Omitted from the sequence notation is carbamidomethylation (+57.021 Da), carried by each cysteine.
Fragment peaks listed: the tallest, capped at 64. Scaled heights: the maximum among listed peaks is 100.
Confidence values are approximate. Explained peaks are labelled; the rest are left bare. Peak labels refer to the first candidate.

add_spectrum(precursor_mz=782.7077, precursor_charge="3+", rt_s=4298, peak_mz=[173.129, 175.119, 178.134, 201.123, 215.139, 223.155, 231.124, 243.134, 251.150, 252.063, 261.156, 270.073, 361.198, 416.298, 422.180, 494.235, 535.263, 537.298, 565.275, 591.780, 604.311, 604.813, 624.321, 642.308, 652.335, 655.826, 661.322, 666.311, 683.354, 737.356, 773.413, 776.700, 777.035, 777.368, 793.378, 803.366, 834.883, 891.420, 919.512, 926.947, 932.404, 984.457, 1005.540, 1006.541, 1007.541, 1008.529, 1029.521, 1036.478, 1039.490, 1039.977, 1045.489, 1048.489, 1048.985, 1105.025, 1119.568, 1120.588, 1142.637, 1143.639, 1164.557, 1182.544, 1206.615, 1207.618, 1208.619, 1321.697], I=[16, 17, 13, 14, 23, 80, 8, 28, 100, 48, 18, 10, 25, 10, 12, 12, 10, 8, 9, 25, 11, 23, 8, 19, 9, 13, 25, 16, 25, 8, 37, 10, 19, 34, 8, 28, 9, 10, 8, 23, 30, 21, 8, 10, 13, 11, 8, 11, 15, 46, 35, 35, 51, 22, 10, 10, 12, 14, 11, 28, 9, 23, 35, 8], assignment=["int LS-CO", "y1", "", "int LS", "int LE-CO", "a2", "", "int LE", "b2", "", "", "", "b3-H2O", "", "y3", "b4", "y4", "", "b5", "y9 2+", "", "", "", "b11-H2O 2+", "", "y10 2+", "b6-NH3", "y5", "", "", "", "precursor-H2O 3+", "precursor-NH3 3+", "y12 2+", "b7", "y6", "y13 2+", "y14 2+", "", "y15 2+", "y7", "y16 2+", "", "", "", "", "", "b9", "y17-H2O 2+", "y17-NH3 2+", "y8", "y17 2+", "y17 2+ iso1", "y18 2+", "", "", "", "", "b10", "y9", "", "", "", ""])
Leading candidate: HLQDAIDNEKHLEHMLSCR
Match probability: 0.99
Lower-ranked matches: -
Mods: only the fixed ones
Molecular formula: C97H156N32O32S2
Calculated monoisotopic mass: 2345.1005 Da
Precursor error: +0.3 ppm
Explained intensity: 68%
Bond coverage: 16 of 18
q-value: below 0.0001
Taxon: Nematostella vectensis
Measured neutral mass: 2345.101 Da

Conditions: Origin (species): Nematostella vectensis. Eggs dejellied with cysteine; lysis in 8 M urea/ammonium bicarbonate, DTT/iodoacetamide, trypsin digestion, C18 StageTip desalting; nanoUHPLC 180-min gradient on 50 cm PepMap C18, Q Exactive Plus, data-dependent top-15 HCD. The proteins underwent trypsin digestion. Fragmentation technique: HCD.